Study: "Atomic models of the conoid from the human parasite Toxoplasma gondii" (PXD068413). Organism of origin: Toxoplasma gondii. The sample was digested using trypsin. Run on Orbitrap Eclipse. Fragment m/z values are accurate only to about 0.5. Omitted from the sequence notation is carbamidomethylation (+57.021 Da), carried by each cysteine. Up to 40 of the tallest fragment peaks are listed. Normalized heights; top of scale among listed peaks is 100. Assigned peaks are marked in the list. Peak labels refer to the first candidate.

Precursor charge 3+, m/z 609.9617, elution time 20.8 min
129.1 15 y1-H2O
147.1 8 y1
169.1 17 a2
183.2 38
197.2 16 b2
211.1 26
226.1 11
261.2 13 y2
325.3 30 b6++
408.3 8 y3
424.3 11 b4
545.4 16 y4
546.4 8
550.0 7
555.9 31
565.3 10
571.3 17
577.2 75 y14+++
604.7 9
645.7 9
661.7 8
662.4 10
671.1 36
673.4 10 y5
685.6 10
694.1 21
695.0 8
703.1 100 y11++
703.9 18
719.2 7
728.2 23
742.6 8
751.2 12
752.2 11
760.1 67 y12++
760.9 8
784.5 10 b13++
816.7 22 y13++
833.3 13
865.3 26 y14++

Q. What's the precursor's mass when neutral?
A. 1826.863 Da, obtained as 3 × (m/z − 1.00728).

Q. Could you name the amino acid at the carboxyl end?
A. Lysine, i.e. K.

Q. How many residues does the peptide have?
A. A total of 15 residues.

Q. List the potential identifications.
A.
#1 VPLNPQM(ox)DEDKHFNK (confidence 99%)